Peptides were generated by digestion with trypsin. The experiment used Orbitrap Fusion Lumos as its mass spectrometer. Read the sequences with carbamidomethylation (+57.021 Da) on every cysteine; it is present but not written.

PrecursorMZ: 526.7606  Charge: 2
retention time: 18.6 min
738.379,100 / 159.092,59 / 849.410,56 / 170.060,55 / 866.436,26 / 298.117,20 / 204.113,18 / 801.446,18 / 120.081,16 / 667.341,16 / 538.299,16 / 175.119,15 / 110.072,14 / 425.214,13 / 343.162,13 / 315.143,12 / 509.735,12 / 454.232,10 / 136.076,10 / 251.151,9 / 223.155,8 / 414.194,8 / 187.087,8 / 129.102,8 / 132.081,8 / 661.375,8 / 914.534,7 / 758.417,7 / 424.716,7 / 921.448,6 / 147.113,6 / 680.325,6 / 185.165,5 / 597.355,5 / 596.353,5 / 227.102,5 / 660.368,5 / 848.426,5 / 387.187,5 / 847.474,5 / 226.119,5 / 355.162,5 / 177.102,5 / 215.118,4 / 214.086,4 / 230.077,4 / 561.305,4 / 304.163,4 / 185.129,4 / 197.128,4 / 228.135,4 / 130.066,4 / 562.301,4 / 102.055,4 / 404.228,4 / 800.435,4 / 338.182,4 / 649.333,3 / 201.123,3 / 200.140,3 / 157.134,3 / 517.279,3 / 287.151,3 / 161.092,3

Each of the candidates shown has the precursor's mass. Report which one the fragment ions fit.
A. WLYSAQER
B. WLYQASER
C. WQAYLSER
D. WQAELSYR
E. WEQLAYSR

WQAELSYR, candidate D. Tally of matched b and y ions: 3 for A, 3 for B, 6 for C, 8 for D and 3 for E.

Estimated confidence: confident, 99%
What each peak is: 102.055: imm E; 136.076: imm Y; 159.092: imm W; 175.119: y1; 201.123: internal LS; 287.151: a2; 298.117: b2-NH3; 315.143: b2; 338.182: y2; 424.716: y7-H2O++; 425.214: y3; 538.299: y4; 649.333: y5-H2O; 667.341: y5; 738.379: y6; 848.426: y7-H2O; 849.410: y7-NH3; 866.436: y7